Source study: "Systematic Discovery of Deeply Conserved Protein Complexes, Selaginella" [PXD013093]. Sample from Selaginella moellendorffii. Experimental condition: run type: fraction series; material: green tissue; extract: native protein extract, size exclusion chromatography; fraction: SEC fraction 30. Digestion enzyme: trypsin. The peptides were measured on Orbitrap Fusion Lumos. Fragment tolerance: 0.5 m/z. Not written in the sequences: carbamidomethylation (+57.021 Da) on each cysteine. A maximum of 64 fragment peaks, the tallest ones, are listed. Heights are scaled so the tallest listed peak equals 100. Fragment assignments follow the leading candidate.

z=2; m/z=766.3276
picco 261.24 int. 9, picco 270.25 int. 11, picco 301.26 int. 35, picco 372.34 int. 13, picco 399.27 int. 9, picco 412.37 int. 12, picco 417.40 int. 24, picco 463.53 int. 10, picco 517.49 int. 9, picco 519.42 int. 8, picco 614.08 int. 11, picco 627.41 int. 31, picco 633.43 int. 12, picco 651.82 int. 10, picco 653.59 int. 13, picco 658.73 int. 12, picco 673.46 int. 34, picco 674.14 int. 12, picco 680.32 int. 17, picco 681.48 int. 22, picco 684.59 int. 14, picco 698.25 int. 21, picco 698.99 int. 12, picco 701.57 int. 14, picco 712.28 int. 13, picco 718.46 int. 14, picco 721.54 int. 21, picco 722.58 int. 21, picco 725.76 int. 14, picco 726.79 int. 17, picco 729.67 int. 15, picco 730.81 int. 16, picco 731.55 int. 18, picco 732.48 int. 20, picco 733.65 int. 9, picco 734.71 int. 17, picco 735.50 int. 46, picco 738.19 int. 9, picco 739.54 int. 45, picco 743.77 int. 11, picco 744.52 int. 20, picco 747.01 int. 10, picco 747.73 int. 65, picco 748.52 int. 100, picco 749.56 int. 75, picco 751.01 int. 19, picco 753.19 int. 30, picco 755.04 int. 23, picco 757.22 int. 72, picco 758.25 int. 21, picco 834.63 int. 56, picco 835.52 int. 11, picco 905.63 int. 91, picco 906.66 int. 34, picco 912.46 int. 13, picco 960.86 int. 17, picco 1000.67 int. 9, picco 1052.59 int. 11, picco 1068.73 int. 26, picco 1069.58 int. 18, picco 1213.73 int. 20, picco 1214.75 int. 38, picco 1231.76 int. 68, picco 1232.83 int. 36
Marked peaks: 301.26 -> y3 +PGK, 372.34 -> y4 +A, 633.43 -> y6 +TC, 747.73 -> y7 +N, 834.63 -> y8 +S, 905.63 -> y9 +A, 1068.73 -> y10 +Y, 673.46 -> y12^2+ +YN, 627.41 -> b5, 698.25 -> b6 +A, 1000.67 -> b9 +SNT, 1231.76 -> b11 +CA, 681.48 -> b6-NH3, 1213.73 -> b11-H2O, 757.22 -> precursor-H2O^2+, 835.52 -> y8 isotope, 906.66 -> y9 isotope, 1069.58 -> y10 isotope, 1232.83 -> b11 isotope
Best hit: ADYNYASNTCAPGK (confidence 99%)
Modifications: only the fixed ones
Formula: C64H94N18O24S
Monoisotopic mass: 1530.6409 Da
Error: -0.2 ppm
Matched intensity: 43%
Cleavages seen: 9 of 13
Precursor neutral mass: 1530.641 Da
Order not fixed by the main ion series: A1-D2, Y3-N4, P12-K14